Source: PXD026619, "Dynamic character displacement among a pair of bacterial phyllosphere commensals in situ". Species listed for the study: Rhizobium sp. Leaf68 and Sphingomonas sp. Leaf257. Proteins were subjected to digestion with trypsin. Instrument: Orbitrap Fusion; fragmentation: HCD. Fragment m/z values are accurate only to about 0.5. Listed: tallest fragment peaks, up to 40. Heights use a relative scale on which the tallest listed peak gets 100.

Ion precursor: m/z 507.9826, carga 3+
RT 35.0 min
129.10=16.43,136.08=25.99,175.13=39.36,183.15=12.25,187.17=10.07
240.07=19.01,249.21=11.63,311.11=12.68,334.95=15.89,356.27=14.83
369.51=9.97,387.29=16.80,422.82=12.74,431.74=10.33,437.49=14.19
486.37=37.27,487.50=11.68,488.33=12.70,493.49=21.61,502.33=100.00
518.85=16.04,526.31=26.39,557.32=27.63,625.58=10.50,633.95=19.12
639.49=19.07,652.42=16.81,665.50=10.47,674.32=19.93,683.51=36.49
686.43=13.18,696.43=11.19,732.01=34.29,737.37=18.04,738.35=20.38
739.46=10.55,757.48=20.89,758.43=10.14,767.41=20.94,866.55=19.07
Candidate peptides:
  RVAQAIVAARPLTR - 0.99
Mods: none; Calculated mass: 1520.9263 Da; Precursor error: -0.2 ppm; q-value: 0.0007; Precursor neutral mass: 1520.926 Da
Fragment matches: 175.13 y1; 431.74 b9-H2O^2; 486.37 y4; 487.50 y4+i; 502.33 parent-H2O^3; 518.85 b10^2; 526.31 b5; 633.95 y12^2; 639.49 b6; 665.50 b13-H2O^2; 674.32 b13^2 or y13-H2O^2; 683.51 y13^2; 696.43 y6-NH3; 738.35 b7; 739.46 b7+i